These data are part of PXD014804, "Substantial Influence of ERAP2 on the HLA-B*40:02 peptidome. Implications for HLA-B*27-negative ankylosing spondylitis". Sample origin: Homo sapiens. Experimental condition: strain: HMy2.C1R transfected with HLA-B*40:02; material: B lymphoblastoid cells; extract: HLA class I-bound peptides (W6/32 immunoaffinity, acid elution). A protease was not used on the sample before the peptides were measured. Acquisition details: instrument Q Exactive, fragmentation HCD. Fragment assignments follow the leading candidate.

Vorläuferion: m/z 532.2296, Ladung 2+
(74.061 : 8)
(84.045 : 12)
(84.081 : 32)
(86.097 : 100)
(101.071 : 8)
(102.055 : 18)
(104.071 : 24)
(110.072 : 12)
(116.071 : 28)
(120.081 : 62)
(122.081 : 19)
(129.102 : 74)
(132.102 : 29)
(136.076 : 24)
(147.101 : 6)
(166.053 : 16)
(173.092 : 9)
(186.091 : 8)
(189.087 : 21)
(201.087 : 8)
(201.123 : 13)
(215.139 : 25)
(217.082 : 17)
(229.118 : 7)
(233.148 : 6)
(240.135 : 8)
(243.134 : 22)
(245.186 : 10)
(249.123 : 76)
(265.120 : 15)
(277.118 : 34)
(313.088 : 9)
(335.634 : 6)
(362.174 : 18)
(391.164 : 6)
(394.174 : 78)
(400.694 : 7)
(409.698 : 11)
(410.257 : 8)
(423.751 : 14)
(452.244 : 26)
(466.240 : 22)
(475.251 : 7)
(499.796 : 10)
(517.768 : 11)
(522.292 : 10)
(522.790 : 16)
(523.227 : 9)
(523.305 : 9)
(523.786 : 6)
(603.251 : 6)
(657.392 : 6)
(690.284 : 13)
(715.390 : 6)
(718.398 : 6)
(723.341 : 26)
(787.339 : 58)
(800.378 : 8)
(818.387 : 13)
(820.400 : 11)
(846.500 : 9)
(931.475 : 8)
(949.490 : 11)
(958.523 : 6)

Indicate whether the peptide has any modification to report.
Yes. Reportable: oxidation on M8.

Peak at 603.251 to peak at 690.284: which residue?
The step is 87.033; serine (S) has residue mass 87.032 and matches it.

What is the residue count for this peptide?
Number of residues: 9.

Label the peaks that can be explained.
mz,ion
265.120,y2
603.251,y5
690.284,y6
787.339,y7
394.174,y7^2+
277.118,b2
201.123,y2-64
723.341,y7-64
362.174,y7-64^2+
391.164,b7-18^2+
249.123,a2
523.227,parent-18^2+
84.045,immonium E-18
102.055,immonium E
110.072,immonium H
120.081,immonium F

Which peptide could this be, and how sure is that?
FEPSNSHM(+15.99)V (99%)

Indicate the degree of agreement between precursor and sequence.
Expected m/z 532.2293; deviation +0.6 ppm.

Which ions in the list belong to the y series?
y2, y5, y6 and y7.

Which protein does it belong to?
Polycomb protein SUZ12 (SUZ12, Q15022), residues 237 to 245.

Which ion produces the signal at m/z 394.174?
Ion: y7^2+. m/z: 394.174. Corresponds to the last 7 residues (PSNSHMV), charge 2+.